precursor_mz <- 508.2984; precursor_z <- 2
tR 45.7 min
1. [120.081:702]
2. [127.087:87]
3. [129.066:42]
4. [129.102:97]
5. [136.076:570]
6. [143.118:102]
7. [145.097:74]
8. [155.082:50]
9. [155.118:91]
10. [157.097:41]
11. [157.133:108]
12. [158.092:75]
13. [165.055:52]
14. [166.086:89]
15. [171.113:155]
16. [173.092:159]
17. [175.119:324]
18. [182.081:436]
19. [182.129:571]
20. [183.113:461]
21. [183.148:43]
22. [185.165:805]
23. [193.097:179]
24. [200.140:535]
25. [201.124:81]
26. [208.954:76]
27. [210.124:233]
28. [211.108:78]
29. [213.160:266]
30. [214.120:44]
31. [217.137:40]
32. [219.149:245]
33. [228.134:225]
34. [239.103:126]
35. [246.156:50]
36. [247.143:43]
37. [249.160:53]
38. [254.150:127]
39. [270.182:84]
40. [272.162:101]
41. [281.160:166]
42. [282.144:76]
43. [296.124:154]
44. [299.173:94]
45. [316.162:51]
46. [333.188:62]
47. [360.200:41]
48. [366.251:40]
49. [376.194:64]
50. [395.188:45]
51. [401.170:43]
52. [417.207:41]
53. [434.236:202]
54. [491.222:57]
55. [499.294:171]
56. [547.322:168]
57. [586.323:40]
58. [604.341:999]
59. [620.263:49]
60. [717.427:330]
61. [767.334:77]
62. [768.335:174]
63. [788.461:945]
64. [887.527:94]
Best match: QVALGLTSAR
P(correct): 99%
Modifications: none
Mass error: +0.1 ppm
Backbone bonds with an ion: 9 of 9
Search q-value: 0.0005
Protein match: ubiquitinyl hydrolase 1 (PTSG_09392, F2UMH7)
Organism: Salpingoeca rosetta
Peaks accounted for:
ion	m/z
y1	175.12
y2	246.16
y3	333.19
y4	434.24
y5	547.32
y6	604.34
y7	717.43
y8	788.46
y9	887.53
b2	228.13
b3	299.17
y1-NH3	158.09
y3-NH3	316.16
y4-NH3	417.21
b2-H2O	210.12
b2-NH3	211.11
b3-H2O	281.16
b3-NH3	282.14
a2	200.14
parent-H2O²⁺	499.29
int VA-CO	143.12
int VA	171.11
int GLT-H2O	254.15
int GLT	272.16
Another precursor seems to contribute: FVFEDNSR (2+, m/z 507.24): b2 247.14, y3 376.19, y4 491.22, y5 620.26, y6 767.33

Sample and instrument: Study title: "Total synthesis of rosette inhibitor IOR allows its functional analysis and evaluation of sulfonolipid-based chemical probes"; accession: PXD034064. The protease here was trypsin.